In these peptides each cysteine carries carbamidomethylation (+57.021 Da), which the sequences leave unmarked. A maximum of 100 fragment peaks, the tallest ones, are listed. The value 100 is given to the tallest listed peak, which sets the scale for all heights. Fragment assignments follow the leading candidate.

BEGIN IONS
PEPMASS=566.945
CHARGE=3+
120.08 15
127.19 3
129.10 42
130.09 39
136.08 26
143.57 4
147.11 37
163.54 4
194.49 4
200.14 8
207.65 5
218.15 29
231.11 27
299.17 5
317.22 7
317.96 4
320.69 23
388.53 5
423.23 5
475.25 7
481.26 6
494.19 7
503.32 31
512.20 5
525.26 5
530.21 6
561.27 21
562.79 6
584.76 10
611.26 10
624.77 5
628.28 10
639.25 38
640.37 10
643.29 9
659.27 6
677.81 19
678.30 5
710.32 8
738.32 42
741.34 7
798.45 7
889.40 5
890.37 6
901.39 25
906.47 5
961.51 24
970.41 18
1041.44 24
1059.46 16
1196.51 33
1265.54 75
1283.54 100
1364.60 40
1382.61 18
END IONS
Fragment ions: y1 +K = 147.11 | y2 +A = 218.15 | y3 +V = 317.22 | y5 +SV = 503.32 | y6 +H = 640.37 | y6++ = 320.69 | y8 +SA = 798.45 | y9 +Y = 961.51 | y9++ = 481.26 | b5 = 639.25 | b6 +V = 738.32 | b7 +Y = 901.39 | b9 +SA = 1059.46 | b10 +H = 1196.51 | b11 +S = 1283.54 | b12 +V = 1382.61 | b13++ +V = 741.34 | y1-H2O = 129.10 | y1-NH3 = 130.09 | y2-H2O = 200.14 | b8-H2O = 970.41 | b9-H2O = 1041.44 | b11-H2O = 1265.54 | b12-H2O = 1364.60 | a2 = 231.11 | a5 = 611.26 | a6 = 710.32 | precursor-NH3+++ = 561.27 | HSVV internal = 423.23 | imm F = 120.08 | imm Y = 136.08
ID: (pyro)-QFENHVYSAHSVVAK (high, 99%)
PTMs: cyclisation to pyroglutamate on the N-terminus
Elemental formula: C77H111N21O23
Monoisotopic mass: 1697.8162 Da
Cleavages seen: 9 of 14
Measured neutral mass: 1697.813 Da
Order not shown by the fragments: Q1-H5, S8-A9

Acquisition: The study's record names Spodoptera frugiperda and Trichoplusia ni. The sample: strain: High Five; material: cells; extract: tryptic peptides, high pH reversed-phase prefractionated; method: MaxQuant Andromeda peak list, HCD FTMS. Proteins were cut into peptides with trypsin. Processing: isotope clusters collapsed and converted to charge 1; other peaks left as measured.